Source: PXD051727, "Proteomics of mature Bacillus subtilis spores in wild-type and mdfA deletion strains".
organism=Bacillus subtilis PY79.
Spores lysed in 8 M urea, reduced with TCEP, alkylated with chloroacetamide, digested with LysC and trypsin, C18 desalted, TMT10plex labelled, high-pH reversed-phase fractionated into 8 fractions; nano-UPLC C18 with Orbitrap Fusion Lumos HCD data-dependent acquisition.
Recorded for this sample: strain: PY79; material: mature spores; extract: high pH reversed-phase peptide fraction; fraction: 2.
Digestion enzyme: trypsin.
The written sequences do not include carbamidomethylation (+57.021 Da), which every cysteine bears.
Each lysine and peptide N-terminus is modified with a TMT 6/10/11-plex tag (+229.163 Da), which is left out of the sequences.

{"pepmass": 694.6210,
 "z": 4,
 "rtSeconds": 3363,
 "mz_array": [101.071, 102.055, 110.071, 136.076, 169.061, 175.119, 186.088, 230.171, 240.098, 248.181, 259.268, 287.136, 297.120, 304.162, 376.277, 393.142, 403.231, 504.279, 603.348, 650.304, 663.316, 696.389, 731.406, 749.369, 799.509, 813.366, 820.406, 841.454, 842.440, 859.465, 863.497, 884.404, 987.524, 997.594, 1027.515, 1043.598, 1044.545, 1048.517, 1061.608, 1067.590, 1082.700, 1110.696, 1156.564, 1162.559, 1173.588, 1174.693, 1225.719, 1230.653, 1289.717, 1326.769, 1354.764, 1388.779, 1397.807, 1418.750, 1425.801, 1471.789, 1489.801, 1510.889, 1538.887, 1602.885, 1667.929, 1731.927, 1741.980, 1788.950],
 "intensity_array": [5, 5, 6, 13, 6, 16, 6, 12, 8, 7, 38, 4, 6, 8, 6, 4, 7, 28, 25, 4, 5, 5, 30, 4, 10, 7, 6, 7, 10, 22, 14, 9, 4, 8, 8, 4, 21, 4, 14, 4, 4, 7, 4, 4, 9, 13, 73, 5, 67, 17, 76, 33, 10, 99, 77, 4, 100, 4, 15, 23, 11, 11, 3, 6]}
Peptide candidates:
- M(ox)KEPTLDEALEGQQQVTVER 98%
Mods: oxidation on M1; Calculated monoisotopic mass: 2774.4526 Da; Precursor mass error: +0.8 ppm; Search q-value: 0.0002; Protein match: DEAD-box ATP-dependent RNA helicase CshA (cshA, P96614); Protein's organism: Bacillus subtilis; Precursor neutral mass: 2774.455 Da
Annotated peaks:
101.071,imm Q
102.055,imm E
175.119,y1
186.088,internal GQ
230.171,intact tag
287.136,y2-NH3
304.162,y2
403.231,y3
504.279,y4
603.348,y5
731.406,y6
799.509,b3-CH4SO
841.454,y7-H2O
842.440,y7-NH3
859.465,y7
987.524,y8
1027.515,y9-NH3
1043.598,b5-H2O
1044.545,y9
1061.608,b5
1110.696,b6-CH4SO
1156.564,y10-NH3
1173.588,y10
1174.693,b6
1225.719,b7-CH4SO
1289.717,b7
1354.764,b8-CH4SO
1425.801,b9-CH4SO
1471.789,b9-H2O
1489.801,b9
1538.887,b10-CH4SO
1602.885,b10
1667.929,b11-CH4SO
1731.927,b11
1788.950,b12